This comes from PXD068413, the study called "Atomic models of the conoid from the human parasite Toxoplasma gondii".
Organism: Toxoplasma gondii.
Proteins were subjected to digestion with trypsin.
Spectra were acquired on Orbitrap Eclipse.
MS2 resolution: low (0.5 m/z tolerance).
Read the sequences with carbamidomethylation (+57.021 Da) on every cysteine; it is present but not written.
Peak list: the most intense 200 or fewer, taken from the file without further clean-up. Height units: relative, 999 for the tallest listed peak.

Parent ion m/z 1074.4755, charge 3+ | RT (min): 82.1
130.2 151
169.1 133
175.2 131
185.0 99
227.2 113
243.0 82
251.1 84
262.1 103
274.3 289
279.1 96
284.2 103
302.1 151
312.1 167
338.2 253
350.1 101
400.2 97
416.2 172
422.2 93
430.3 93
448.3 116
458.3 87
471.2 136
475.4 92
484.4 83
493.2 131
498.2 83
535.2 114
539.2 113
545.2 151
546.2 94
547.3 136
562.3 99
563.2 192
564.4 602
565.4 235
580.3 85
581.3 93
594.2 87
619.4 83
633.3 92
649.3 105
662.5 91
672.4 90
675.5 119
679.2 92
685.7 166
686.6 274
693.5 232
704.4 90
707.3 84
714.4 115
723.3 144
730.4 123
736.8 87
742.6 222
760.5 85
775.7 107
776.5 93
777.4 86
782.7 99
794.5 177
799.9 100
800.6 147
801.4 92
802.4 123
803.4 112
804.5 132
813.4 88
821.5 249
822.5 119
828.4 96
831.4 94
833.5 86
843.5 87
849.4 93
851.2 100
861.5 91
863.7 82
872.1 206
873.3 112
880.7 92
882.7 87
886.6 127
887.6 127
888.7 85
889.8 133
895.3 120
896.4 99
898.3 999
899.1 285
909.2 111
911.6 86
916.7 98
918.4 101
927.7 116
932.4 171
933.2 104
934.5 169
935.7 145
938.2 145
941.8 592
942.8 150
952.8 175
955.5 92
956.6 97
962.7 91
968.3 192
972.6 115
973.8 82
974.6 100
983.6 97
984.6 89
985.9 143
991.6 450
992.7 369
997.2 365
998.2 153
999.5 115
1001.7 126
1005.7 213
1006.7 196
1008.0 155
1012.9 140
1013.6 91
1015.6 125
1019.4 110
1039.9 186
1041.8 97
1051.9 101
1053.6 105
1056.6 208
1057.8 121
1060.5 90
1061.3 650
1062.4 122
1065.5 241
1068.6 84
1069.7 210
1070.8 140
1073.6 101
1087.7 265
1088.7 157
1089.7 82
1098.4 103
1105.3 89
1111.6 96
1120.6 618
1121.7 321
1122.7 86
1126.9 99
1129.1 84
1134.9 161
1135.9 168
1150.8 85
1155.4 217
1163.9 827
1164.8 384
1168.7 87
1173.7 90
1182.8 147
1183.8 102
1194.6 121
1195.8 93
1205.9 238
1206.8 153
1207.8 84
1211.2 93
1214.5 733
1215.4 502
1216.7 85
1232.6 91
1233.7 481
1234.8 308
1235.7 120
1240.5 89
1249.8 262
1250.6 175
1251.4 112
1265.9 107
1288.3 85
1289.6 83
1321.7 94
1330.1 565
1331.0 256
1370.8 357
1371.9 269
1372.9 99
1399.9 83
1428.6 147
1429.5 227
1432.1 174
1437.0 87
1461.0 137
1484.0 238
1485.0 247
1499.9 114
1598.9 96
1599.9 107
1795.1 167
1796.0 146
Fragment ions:
y1 175.2
y2 338.2
y4 564.4
y5 693.5
y6 821.5
y7 934.5
y8 991.6
y9 1120.6
y10 1233.7
y11 1370.8
y13 1598.9
y15++ 898.3
y16++ 941.8
y17++ 1005.7
y18++ 1069.7
y20++ 1163.9
y21++ 1214.5
y22++ 1249.8
y23++ 1330.1
b4 416.2
b5 563.2
b6 723.3
y10-NH3 1216.7
b2-H2O 284.2
a2 274.3
y4 isotope 565.4
y6 isotope 822.5
y9 isotope 1121.7
y10 isotope 1234.8
y11 isotope 1371.9
y13 isotope 1599.9
Likeliest peptide: DWGGM[Oxidation]CATGMQQSPVDLHIEGLQEPEYR isolated at M+1 (90%)
Modified residues: oxidation on M5 | Monoisotopic mass: 3219.4060 Da | Explained intensity: 32% | Measured neutral mass: 3220.405 Da (M+1 peak)